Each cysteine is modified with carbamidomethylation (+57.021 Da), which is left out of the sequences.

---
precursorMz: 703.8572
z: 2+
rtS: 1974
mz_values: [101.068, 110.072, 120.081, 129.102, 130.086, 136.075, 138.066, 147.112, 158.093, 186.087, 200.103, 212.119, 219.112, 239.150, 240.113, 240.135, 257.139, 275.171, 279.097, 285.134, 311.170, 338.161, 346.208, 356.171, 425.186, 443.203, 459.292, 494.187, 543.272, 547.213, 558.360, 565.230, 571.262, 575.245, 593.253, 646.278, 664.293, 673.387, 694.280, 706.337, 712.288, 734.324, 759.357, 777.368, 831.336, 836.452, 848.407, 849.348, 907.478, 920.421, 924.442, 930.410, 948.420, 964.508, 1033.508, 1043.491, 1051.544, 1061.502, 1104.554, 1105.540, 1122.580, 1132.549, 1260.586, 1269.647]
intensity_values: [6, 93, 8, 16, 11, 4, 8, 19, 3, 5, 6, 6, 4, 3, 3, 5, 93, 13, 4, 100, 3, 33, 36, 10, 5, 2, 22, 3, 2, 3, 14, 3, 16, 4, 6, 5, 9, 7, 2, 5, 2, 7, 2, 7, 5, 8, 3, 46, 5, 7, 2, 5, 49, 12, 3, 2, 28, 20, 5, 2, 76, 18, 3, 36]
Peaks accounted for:
147.112 y1 +K
275.171 y2 +Q
346.208 y3 +A
459.292 y4 +I
558.360 y5 +V
673.387 y6 +D
836.452 y7 +Y
964.508 y9 +GA
1051.544 y10 +S
1122.580 y11 +A
1269.647 y12 +F
285.134 b2 +HF
356.171 b3 +A
443.203 b4 +S
571.262 b6 +GA
734.324 b7 +Y
849.348 b8 +D
948.420 b9 +V
1061.502 b10 +I
1132.549 b11 +A
129.102 y1-18
130.086 y1-17
338.161 b3-18
831.336 b8-18
930.410 b9-18
1043.491 b10-18
257.139 a2
920.421 a9
1033.508 a10
200.103 internal-AQ
219.112 internal-FA
279.097 internal-YD
110.072 imm. H
120.081 imm. F
136.075 imm. Y
Assignment: HFASGAYDVIAQK
ID confidence: 99%
Formula: C64H95N17O19 | Calculated mass: 1405.6990 Da | Bond coverage: 11 of 12 | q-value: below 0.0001 | Neutral mass: 1405.700 Da | Order not fixed by the main ion series: G5-A6

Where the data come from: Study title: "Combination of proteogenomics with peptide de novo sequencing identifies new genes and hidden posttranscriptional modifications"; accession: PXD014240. The sample under study is from Sordaria macrospora. The enzyme used for digestion was trypsin.